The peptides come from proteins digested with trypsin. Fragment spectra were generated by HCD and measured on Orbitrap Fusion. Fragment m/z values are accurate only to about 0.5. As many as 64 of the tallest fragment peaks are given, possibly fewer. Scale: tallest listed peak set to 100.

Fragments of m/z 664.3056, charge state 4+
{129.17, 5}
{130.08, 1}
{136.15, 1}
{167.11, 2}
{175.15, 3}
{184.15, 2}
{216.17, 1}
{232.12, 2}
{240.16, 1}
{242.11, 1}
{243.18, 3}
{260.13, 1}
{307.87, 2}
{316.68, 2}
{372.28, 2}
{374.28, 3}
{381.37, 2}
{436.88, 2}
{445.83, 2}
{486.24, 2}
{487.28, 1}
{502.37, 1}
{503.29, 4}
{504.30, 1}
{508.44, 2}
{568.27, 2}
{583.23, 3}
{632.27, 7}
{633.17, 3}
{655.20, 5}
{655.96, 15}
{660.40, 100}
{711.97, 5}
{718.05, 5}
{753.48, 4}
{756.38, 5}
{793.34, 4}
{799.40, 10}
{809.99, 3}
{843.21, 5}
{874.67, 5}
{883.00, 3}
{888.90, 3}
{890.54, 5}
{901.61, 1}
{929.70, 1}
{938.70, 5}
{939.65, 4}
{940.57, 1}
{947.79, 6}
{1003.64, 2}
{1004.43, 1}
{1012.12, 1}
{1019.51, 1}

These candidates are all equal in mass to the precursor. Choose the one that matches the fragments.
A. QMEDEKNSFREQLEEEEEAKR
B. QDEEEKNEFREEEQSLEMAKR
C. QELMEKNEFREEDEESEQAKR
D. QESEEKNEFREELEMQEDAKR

It is A, QMEDEKNSFREQLEEEEEAKR.

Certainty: confident
Fragment assignments:
- 175.15: y1
- 374.28: y3
- 445.83: y7(2+)
- 503.29: y4
- 799.40: y19(3+)
- 883.00: b14(2+)